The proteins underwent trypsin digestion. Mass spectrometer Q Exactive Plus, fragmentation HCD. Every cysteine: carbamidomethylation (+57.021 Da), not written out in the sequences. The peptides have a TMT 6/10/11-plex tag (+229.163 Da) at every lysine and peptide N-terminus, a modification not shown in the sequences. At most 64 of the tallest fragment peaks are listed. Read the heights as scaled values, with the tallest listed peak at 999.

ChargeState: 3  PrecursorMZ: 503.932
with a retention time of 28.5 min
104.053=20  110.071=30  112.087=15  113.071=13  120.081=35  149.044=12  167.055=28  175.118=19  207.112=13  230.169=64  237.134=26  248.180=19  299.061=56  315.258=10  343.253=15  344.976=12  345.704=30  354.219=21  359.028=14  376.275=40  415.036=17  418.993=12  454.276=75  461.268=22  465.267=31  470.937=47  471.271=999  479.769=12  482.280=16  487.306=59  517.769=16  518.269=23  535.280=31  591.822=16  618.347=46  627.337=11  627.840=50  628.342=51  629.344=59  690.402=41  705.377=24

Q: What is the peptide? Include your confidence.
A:
  LSGMSPRPLS[Phospho]R	0.99

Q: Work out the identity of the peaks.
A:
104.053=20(imm(M))  110.071=30(n/a)  112.087=15(imm(R-17))  113.071=13(n/a)  120.081=35(n/a)  149.044=12(n/a)  167.055=28(n/a)  175.118=19(y1)  207.112=13(n/a)  230.169=64(whole tag)  237.134=26(n/a)  248.180=19(n/a)  299.061=56(n/a)  315.258=10(a1)  343.253=15(b1)  344.976=12(n/a)  345.704=30(n/a)  354.219=21(y6-98^2+)  359.028=14(n/a)  376.275=40(n/a)  415.036=17(n/a)  418.993=12(n/a)  454.276=75(y4-98)  461.268=22(n/a)  465.267=31(n/a)  470.937=47(n/a)  471.271=999(precursor-98^3+)  479.769=12(b7^2+)  482.280=16(n/a)  487.306=59(b3)  517.769=16(n/a)  518.269=23(n/a)  535.280=31(y10-98^2+)  591.822=16(n/a)  618.347=46(b4)  627.337=11(n/a)  627.840=50(n/a)  628.342=51(n/a)  629.344=59(n/a)  690.402=41(n/a)  705.377=24(b5)